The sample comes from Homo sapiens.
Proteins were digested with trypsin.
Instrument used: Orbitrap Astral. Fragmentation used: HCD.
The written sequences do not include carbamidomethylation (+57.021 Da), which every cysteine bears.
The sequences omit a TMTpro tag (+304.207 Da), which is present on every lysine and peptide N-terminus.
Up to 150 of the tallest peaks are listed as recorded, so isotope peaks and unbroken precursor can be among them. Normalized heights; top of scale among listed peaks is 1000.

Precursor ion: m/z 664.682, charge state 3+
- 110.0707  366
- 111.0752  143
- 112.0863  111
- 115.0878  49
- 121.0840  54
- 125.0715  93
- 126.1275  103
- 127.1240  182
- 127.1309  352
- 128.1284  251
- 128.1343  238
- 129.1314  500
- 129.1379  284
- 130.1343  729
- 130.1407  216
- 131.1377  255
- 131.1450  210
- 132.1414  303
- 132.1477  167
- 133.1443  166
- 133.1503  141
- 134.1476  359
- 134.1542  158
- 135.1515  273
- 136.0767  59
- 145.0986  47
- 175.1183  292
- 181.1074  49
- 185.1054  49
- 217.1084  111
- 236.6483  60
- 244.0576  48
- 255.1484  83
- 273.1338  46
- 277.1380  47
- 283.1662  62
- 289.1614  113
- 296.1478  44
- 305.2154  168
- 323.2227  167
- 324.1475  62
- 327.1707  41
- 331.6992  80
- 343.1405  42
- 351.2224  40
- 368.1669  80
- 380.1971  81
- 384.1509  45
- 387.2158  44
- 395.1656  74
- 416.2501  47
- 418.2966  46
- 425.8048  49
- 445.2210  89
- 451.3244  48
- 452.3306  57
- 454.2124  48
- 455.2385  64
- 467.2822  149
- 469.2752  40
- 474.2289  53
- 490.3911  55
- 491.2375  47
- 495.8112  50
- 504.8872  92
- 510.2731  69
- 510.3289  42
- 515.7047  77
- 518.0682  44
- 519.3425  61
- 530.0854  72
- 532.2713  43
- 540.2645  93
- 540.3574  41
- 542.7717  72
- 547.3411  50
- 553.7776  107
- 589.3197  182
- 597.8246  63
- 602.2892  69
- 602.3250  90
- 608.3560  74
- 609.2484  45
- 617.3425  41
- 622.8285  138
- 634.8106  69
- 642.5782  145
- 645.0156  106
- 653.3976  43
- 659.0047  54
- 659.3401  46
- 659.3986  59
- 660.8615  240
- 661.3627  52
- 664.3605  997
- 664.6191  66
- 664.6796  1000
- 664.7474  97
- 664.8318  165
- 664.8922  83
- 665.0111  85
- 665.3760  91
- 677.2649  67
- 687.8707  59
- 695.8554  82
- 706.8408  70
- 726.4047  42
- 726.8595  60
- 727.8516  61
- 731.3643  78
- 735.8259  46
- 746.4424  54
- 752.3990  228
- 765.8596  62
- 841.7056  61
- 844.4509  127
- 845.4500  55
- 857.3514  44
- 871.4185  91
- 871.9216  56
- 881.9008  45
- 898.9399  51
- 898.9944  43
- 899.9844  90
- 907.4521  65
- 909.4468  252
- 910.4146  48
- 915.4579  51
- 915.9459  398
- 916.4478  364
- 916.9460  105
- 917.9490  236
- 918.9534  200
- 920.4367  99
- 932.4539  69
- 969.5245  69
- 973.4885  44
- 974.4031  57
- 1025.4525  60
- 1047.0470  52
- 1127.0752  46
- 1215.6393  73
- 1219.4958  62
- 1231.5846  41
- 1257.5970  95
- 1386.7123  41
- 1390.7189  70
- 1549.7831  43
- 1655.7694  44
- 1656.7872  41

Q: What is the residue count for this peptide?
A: 14 amino acid residues.

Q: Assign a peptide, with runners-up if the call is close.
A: SNRDELELELAENR
Confidence in the match: 0.99

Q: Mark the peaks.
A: p(3+) (664.6796) | tag reporter (130.1343) | tag reporter (129.1314) | tag reporter (134.1476) | tag reporter (127.1309) | tag reporter (132.1414) | y1 (175.1183) | tag reporter (129.1379) | tag reporter (135.1515) | tag reporter (131.1377) | b13(2+) (909.4468) | tag reporter (128.1284) | tag reporter (128.1343) | b10(2+) (752.3990) | tag reporter (130.1407) | tag reporter (131.1450) | tag reporter (127.1240) | cleaved tag (305.2154) | tag reporter (132.1477) | tag reporter (133.1443) | tag reporter (134.1542) | tag reporter (133.1503) | b8-17(2+) (622.8285) | y7 (844.4509) | y2 (289.1614) | R-17 immonium (112.0863) | tag reporter (126.1275) | y5 (602.3250) | b5-17(2+) (445.2210) | b9(2+) (695.8554) | b3(2+) (331.6992) | y6 (731.3643) | b9 (1390.7189) | b6(2+) (510.2731) | y7 M+1 (845.4500) | p-17(3+) (659.0047) | p-17(3+) M+1 (659.3401) | y8 (973.4885)

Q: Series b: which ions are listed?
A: b3, b6, b9, b10 and b13.

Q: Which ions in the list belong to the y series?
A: y1, y2, y5, y6, y7 and y8.

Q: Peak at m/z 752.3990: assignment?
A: m/z 752.3990, ion b10(2+), the first 10 residues (SNRDELELEL), charge 2+.